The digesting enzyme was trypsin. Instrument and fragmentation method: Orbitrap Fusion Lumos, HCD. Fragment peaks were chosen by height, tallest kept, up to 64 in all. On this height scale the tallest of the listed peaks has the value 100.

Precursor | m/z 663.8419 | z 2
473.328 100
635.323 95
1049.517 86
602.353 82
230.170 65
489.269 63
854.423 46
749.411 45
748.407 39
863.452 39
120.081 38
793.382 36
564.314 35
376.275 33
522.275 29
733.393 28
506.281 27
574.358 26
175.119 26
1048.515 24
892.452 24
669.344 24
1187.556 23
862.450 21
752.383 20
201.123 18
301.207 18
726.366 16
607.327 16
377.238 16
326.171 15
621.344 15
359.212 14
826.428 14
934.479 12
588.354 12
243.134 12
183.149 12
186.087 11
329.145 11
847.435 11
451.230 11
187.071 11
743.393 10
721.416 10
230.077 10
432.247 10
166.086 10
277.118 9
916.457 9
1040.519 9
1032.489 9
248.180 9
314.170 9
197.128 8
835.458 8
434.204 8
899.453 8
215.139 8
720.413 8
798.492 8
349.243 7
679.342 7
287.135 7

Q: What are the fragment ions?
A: y1 +F = 166.09, b1 +[TMT6plex]-F = 377.24, b2 +E = 506.28, b3 +E = 635.32, b4 +L = 748.41, b5 +N = 862.45, b7 +AD = 1048.52, b6-17 = 916.46, a1 = 349.24, a3 = 607.33, a4 = 720.41, immonium F = 120.08, whole tag = 230.17

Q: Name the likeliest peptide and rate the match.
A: [TMT6plex]-FEELNADLF
Confidence in the match: 0.99

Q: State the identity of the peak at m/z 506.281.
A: The m/z 506.281 peak is b2, meaning the first 2 residues (FE), charge 1+.

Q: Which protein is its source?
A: Heat shock cognate 71 kDa protein (Hspa8, P63017), residues 302 to 310 (shared; other genes: 2).